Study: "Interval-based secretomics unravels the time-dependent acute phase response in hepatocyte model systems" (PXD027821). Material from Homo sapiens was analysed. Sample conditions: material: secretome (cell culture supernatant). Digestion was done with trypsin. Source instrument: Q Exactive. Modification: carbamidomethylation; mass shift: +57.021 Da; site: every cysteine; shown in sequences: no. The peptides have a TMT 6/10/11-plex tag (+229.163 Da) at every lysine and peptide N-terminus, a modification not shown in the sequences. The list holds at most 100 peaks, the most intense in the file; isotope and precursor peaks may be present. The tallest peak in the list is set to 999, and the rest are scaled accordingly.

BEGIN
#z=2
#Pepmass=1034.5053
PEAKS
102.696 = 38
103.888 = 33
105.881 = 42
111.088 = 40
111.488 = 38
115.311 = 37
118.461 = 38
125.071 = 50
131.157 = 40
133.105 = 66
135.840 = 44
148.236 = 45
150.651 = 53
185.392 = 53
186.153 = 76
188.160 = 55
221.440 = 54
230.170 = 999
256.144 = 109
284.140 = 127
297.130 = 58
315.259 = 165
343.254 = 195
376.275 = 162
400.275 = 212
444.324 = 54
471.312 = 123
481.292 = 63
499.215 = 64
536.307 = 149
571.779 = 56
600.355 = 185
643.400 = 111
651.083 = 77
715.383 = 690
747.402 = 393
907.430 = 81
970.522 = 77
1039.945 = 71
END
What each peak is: 376.28 (y1); 536.31 (y2); 747.40 (y4); 907.43 (y5); 343.25 (b1); 400.28 (b2); 471.31 (b3); 600.36 (b4); 715.38 (b5); 315.26 (a1); 256.14 (int(PW-CO)); 284.14 (int(PW)); 230.17 (whole tag)
Top candidate: LGAEDPWYCPNCK
Confidence in the match: almost certain, 99%
Modified residues: only the fixed ones
Calculated monoisotopic mass: 2066.9960 Da
Matched intensity: 71%
Measured neutral mass: 2066.996 Da
Order taken from the database: P6-Y8, P10-N11